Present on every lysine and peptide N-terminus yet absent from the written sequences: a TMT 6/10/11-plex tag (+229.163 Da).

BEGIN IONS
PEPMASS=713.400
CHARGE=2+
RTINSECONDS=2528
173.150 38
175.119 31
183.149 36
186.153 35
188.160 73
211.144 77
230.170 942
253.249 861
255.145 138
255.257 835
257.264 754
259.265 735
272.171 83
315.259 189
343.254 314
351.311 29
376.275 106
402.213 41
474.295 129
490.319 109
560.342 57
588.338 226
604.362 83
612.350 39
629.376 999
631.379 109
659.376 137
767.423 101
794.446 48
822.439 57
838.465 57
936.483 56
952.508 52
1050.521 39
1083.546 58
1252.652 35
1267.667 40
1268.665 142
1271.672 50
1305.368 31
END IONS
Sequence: LMNAYNNK
Probability: 99%
Other contenders: -
Modifications: only the fixed ones
Chemical formula: C57[13C]8H106N14[15N]2O17S
Monoisotopic mass: 1424.7852 Da
From protein: HMG box domain-containing protein (KIW84_034208, A0A9D4Y281)
Organism: Pisum sativum
Order not fixed by the main ion series: none
Peak assignments: 376.275 = y1+, 490.319 = y2+, 604.362 = y3+, 767.423 = y4+, 838.465 = y5+, 952.508 = y6+, 1083.546 = y7+, 343.254 = b1+, 474.295 = b2+, 588.338 = b3+, 659.376 = b4+, 822.439 = b5+, 936.483 = b6+, 1050.521 = b7+, 315.259 = a1+, 560.342 = a3+, 631.379 = a4+, 794.446 = a5+, 230.170 = cleaved tag

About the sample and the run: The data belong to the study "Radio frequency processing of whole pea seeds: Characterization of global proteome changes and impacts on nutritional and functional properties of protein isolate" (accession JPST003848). The sample under study is from Lathyrus oleraceus subsp. oleraceus. Sample conditions: material: seed protein isolate. Peptides were generated by digestion with trypsin. Acquisition was done on Q Exactive.